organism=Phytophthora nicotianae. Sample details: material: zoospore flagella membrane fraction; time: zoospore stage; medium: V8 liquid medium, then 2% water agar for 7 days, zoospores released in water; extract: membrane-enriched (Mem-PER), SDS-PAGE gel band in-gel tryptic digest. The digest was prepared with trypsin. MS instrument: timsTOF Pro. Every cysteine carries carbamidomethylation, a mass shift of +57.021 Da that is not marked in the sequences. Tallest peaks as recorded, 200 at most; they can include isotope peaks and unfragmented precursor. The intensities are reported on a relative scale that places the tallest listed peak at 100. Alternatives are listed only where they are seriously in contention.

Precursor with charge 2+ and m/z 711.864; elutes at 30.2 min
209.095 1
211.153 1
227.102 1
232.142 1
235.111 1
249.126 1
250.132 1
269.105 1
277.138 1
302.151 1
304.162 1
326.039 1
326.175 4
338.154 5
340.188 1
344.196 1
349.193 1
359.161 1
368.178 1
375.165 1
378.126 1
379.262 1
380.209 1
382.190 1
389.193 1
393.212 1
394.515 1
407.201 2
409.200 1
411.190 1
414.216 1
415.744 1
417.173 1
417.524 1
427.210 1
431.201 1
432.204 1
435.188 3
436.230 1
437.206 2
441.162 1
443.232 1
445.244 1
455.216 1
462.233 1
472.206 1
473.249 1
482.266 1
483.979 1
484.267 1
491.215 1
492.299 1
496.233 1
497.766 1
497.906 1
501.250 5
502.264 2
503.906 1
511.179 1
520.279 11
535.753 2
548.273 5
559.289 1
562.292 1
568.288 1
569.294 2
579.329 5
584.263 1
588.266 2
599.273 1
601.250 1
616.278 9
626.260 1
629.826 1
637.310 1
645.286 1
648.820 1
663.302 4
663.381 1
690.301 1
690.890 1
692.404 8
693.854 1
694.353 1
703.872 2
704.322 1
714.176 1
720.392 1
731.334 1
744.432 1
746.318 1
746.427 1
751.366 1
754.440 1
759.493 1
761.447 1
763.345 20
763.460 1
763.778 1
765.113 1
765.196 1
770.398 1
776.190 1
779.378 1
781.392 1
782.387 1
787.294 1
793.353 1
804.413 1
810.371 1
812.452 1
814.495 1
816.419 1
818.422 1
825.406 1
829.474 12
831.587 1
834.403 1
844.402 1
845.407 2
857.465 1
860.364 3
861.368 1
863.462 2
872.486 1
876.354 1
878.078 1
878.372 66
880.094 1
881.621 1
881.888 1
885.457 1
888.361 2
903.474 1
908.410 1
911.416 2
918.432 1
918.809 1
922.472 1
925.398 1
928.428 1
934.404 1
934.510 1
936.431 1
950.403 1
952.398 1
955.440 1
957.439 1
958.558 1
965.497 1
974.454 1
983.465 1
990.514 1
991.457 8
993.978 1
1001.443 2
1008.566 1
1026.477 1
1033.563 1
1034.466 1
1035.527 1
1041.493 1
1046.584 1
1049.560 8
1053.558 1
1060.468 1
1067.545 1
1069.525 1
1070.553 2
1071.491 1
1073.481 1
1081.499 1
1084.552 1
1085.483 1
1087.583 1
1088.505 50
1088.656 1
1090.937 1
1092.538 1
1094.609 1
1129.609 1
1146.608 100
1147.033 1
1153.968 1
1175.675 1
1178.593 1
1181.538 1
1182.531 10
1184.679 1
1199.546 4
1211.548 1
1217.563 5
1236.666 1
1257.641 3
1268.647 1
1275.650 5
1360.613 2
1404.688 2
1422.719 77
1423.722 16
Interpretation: FEPGYHLSIFGR [near certain, 99%]
PTMs: none | Molecular formula: C68H95N17O17 | Theoretical neutral mass: 1421.7092 Da | Intensity explained: 45% | Bonds covered: 9 of 11
Assigned peaks: 232.142 y2; 249.126 a2; 250.132 a2 isotope; 414.216 int YHL; 431.201 b4; 492.299 y4; 501.250 int YHLS; 562.292 y5-NH3; 568.288 int PGYHL; 579.329 y5; 629.826 y11-NH3++; 692.404 y6; 812.452 y7-NH3; 829.474 y7; 844.402 b7; 1049.560 y9; 1146.608 y10; 1257.641 y11-H2O; 1275.650 y11; 1422.719 parent; 1423.722 parent isotope